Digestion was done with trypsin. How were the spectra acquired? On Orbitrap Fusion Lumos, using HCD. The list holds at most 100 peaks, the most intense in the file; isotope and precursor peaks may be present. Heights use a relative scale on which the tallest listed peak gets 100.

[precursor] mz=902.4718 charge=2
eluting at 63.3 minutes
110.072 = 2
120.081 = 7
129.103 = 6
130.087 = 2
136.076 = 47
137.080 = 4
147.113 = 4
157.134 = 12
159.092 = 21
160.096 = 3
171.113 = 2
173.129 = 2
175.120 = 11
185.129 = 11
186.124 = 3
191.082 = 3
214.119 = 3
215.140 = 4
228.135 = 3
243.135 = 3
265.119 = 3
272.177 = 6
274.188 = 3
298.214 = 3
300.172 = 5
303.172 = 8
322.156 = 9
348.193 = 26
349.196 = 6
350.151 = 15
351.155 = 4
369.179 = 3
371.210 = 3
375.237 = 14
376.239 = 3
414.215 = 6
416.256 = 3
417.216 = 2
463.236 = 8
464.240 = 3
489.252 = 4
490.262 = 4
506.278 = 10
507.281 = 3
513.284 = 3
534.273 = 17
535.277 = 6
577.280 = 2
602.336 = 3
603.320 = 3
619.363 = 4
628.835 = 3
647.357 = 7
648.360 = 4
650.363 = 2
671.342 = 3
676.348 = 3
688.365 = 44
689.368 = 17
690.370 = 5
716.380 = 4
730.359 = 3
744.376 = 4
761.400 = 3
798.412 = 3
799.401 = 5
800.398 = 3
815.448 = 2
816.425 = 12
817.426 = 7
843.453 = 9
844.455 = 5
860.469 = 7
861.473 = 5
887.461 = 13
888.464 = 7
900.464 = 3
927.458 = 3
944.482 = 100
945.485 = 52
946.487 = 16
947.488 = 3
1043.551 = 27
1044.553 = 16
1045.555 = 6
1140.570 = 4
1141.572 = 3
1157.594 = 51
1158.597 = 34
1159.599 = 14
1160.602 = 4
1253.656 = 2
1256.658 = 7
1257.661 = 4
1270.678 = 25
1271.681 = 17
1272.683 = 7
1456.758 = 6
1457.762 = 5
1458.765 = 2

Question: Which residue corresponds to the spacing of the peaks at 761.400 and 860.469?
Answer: That is a gap of 99.069, so it matches valine (V) (residue mass 99.068).

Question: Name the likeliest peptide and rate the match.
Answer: ALYWLNVGAQPTDTVR [almost certain]

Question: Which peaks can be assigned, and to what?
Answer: 136.076 -> imm. Y, 137.080 -> imm. Y isotope, 157.134 -> a_2, 159.092 -> imm. W, 160.096 -> imm. W isotope, 175.120 -> y_1, 185.129 -> b_2, 186.124 -> internal NV-28, 214.119 -> internal NV, 228.135 -> internal LN, 272.177 -> internal WL-28, 274.188 -> y_2, 300.172 -> internal WL, 322.156 -> internal YW-28, 348.193 -> b_3, 349.196 -> b_3 isotope, 350.151 -> internal YW, 351.155 -> internal YW isotope, 375.237 -> y_3, 376.239 -> y_3 isotope, 414.215 -> internal WLN, 463.236 -> internal LYW, 464.240 -> internal LYW isotope, 490.262 -> y_4, 506.278 -> a_4, 507.281 -> a_4 isotope, 513.284 -> internal WLNV, 534.273 -> b_4, 535.277 -> b_4 isotope, 577.280 -> internal YWLN, 619.363 -> a_5, 647.357 -> b_5, 648.360 -> b_5 isotope, 671.342 -> y_6-17, 688.365 -> y_6, 689.368 -> y_6 isotope, 690.370 -> y_6 2nd isotope, 744.376 -> b_6-17, 761.400 -> b_6, 798.412 -> y_7-18, 799.401 -> y_7-17, 800.398 -> y_7-17 isotope, 816.425 -> y_7, 817.426 -> y_7 isotope, 860.469 -> b_7, 861.473 -> b_7 isotope, 887.461 -> y_8, 888.464 -> y_8 isotope, 900.464 -> b_8-17, 927.458 -> y_9-17, 944.482 -> y_9, 945.485 -> y_9 isotope, 946.487 -> y_9 2nd isotope, 947.488 -> y_9 3rd isotope, 1043.551 -> y_10, 1044.553 -> y_10 isotope, 1045.555 -> y_10 2nd isotope, 1140.570 -> y_11-17, 1141.572 -> y_11-17 isotope, 1157.594 -> y_11, 1158.597 -> y_11 isotope, 1159.599 -> y_11 2nd isotope, 1160.602 -> y_11 3rd isotope, 1253.656 -> y_12-17, 1270.678 -> y_12, 1271.681 -> y_12 isotope, 1272.683 -> y_12 2nd isotope, 1456.758 -> y_13, 1457.762 -> y_13 isotope, 1458.765 -> y_13 2nd isotope

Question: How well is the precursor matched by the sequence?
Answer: m/z calculated: 902.4730. Resulting error: -1.4 ppm.